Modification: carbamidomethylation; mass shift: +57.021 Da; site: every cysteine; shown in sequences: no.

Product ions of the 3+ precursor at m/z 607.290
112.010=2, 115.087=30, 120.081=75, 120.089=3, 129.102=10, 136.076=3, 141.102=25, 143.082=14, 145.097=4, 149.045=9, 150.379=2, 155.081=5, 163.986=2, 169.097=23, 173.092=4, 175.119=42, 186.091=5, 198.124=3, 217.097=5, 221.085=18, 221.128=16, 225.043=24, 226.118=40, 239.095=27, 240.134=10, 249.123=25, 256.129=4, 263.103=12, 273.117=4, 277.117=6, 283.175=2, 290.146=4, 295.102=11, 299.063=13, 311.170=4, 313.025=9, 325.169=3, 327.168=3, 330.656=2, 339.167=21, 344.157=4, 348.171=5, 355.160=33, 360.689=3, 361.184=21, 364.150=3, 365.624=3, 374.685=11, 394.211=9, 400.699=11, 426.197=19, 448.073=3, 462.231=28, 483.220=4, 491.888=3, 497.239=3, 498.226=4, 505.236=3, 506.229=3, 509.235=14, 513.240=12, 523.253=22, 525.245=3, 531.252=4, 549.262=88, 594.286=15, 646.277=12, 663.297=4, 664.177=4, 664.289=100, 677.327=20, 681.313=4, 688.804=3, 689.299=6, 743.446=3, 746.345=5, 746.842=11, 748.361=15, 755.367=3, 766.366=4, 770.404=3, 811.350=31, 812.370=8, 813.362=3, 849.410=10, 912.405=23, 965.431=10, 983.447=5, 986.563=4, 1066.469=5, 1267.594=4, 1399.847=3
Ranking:
#1 AAPAPQEATATFN[Deamidated]STADR, probability 90%
Modifications: deamidation on N13
Backbone bonds with an ion: 11 of 17
Order taken from the database: P5-T9, T11-F12
Peak labels:
y1	175.119
y2	290.146
y3	361.184
y4	462.231
y5	549.262
y6	664.289
y8	912.405
y9	983.447
b2	143.082
b3	240.134
b4	311.170
y2-NH3	273.117
y3-NH3	344.157
y5-H2O	531.252
y6-H2O	646.277
y9-H2O	965.431
y9-H2O++	483.220
y14-H2O++	746.345
a2	115.087
a4	283.175
internal AP-CO	141.102
internal AT-CO	145.097
internal AT-H2O	155.081
internal AP	169.097
internal AT	173.092
internal PQ-CO	198.124
internal TF-CO	221.128
internal PQ	226.118
internal TF	249.123
internal FN[Deamidated]	263.103
internal PQE	355.160
internal TFN[Deamidated]	364.150
internal PAPQ	394.211
internal APQE	426.197
internal PAPQE	523.253
internal PAPQEA	594.286
imm F	120.081

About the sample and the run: The sample originates from Homo sapiens. Digestion protease: trypsin. The peptide ions were fragmented by HCD.